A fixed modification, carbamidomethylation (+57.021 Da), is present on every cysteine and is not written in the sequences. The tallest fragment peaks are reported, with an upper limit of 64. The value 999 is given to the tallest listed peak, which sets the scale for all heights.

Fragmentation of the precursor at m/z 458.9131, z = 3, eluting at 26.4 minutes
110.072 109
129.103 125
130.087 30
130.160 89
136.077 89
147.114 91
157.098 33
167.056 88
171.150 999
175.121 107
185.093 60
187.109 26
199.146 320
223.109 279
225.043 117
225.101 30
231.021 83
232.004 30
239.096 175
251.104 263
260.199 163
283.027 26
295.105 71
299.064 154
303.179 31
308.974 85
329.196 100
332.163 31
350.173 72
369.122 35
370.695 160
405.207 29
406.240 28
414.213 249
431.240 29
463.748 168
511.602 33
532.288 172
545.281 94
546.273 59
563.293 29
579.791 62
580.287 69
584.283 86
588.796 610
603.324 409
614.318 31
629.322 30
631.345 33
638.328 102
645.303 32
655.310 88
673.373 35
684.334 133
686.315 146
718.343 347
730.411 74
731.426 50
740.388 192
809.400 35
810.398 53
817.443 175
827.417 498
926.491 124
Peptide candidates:
1) VVSYVSHATQQR - 0.99
Mods: none | Elemental formula: C59H95N19O19 | Precursor mass error: +8.9 ppm | Bond coverage: 11 of 11 | Precursor neutral mass: 1373.717 Da | Order not fixed by the main ion series: none
Annotation: a2 171.150 | y10++ 588.796 | y7 827.417 | y5 603.324 | b2 199.146 | SY-CO internal 223.109 | SY internal 251.104 | y7++ 414.213 | y6 740.388 | y4 532.288 | y8++ 463.748 | y6++ 370.695 | y8 926.491 | H immonium 110.072 | y1 175.121 | y11++ 638.328 | y9++ 545.281 | Y immonium 136.077 | VSY internal 350.173 | y10-NH3++ 580.287 | y10-H2O++ 579.791 | y7-NH3 810.398 | y7-H2O 809.400 | y2 303.179 | VSY-H2O internal 332.163 | y11-H2O++ 629.322 | SH internal 225.101 | y7-H2O++ 405.207 | y3 431.240 | VS internal 187.109

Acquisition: Organism: Homo sapiens. Fragmented using HCD.